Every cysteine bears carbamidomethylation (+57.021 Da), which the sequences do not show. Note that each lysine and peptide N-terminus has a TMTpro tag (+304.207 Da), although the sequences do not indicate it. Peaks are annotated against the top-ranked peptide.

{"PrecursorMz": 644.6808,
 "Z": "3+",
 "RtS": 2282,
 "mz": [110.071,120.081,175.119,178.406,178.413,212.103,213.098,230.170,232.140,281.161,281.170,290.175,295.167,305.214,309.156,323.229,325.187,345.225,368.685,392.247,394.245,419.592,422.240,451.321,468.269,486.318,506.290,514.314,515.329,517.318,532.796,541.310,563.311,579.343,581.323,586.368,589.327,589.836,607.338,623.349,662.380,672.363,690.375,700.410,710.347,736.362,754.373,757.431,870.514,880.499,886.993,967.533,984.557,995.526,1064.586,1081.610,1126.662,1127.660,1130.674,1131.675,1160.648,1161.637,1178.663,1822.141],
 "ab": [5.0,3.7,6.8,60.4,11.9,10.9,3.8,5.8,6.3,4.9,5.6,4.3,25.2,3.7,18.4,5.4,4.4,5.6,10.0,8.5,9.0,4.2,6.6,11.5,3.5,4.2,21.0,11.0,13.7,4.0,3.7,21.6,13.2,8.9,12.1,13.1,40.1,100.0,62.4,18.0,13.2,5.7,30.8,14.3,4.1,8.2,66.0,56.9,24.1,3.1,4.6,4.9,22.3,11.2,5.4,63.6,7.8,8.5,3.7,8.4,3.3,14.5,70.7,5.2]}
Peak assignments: 589.84 [y12²⁺], 1178.66 [y12], 754.37 [b4], 1081.61 [y11], 607.34 [b3], 757.43 [y8], 589.33 [b3-H2O], 690.38 [b4-CH4SO], 870.51 [y9], 984.56 [y10], 541.31 [y11²⁺], 506.29 [b2], 309.16 [internal-PPN], 623.35 [prec-CH4SO³⁺], 1161.64 [y12-NH3], 700.41 [y7], 515.33 [y5], 586.37 [y6], 581.32 [y12-NH3²⁺], 212.10 [internal-PN], 579.34 [a3], 392.25 [b1], 736.36 [b4-H2O], 175.12 [y1], 422.24 [internal-PPNL], 232.14 [y2], 345.23 [y3], 1064.59 [y11-NH3], 967.53 [y10-NH3], 325.19 [internal-PNL], 532.80 [y11-NH3²⁺], 305.21 [tag ion]
Peptide call: SNTM(ox)PPNLGNAGLLGR - secure
Modified residues: oxidation on M4
Calculated monoisotopic mass: 1931.0219 Da
Mass error: -0.7 ppm
Intensity explained: 73%
Cleavages seen: 14 of 15
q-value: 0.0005
Protein: SH3KBP1-binding protein 1 (SHKBP1, Q8TBC3)
Location: 161-176
Measured neutral mass: 1931.021 Da
Order not shown by the fragments: G12-L13

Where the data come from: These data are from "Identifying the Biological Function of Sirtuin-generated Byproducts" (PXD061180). Sampled organism(s): Homo sapiens. Experimental condition: strain: HCT116; material: cell lysate; extract: soluble fraction after 48-58 °C heat gradient; multiplexed treatments: water control, O-acetyl-ADP-ribose, ADP-ribose, nicotinamide, NAD, AMP (1 mM each). Enzyme: trypsin. Fragmentation by HCD; spectra measured on Orbitrap Fusion Lumos.